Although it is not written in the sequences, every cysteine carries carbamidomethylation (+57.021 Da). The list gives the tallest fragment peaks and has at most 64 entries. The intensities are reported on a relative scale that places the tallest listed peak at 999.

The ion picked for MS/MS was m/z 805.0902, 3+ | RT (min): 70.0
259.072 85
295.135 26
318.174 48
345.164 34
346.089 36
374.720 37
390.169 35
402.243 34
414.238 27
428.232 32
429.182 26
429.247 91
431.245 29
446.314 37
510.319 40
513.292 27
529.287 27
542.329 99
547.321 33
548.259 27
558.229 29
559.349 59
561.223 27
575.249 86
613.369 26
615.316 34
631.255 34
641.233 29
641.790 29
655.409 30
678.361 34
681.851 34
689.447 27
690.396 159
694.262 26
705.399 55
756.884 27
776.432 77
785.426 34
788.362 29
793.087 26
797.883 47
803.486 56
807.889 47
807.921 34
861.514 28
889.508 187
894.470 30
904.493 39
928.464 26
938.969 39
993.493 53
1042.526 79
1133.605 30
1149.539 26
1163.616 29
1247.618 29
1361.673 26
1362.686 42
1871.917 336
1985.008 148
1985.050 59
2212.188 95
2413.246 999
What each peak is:
346.089 → int. DDD
402.243 → y7^2+
429.247 → b4
542.329 → b5
559.349 → y5
615.316 → y11-H2O^2+
690.396 → y6
705.399 → b6
776.432 → b7
803.486 → y7
861.514 → a8
889.508 → b8
1042.526 → y18^2+
1163.616 → y20^2+
1247.618 → y11
1361.673 → y12
1362.686 → y12 13C
1871.917 → y16
1985.008 → y17
2212.188 → y19
2413.246 → precursor
Assignment: SNKVIYAIYNDDDVLMNAVKK
Estimated confidence: 99%
Formula: C107H173N27O34S | Calculated mass: 2412.2359 Da | Precursor error: +5.3 ppm | Matched intensity: 64% | From protein: Quinol:cytochrome c oxidoreductase membrane protein (SAMN05444388_101278, A0A1M5G713) | Taxon: Flavobacterium johnsoniae

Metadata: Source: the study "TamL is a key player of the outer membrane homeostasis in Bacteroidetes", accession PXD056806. Organism: Flavobacterium johnsoniae. Sample details: medium: CYE medium. Cleaved with trypsin. Acquisition instrument: timsTOF Pro.